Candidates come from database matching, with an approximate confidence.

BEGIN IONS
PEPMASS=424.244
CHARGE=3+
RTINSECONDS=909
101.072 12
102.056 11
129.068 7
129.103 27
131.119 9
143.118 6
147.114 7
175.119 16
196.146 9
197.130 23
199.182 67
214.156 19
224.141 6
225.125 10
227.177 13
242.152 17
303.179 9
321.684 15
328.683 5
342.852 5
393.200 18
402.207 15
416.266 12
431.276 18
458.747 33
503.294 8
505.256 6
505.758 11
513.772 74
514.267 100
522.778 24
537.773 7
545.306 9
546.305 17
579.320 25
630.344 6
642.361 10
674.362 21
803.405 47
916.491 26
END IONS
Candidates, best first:
- LLQIEQDKQR (confidence 99%)
Mods: none
Elemental formula: C54H95N17O18
Calculated monoisotopic mass: 1269.7041 Da
Share of listed intensity explained: 75%
Protein match: Peptide chain release factor 1 (prfA, A0A4P6HP45)
Position in protein: 275-284
Order taken from the database: none
Interpreted peaks: y(1) 175.12; y(2) 303.18; y(3) 431.28; y(4) 546.31; y(5) 674.36; y(6) 803.41; y(6)++ 402.21; y(7) 916.49; y(7)++ 458.75; y(8)++ 522.78; y(9)++ 579.32; b(2) 227.18; y(5)-H2O++ 328.68; y(6)-H2O++ 393.20; y(8)-H2O++ 513.77; y(8)-NH3++ 514.27; a(2) 199.18; int LQ-CO 214.16; int LQ 242.15; imm. Q 101.07; imm. E 102.06

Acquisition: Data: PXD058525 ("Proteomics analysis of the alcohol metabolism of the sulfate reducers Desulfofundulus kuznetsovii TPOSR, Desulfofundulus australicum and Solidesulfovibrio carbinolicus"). Experimental condition: material: cells; genotype: wild type; treatment: electron donor: methanol; dose: 20 mM; medium: sulfate basal medium with cobalt and vitamin B12; time: mid-exponential phase. Digestion was done with trypsin. Spectra were recorded on Orbitrap Exploris 480 using HCD fragmentation.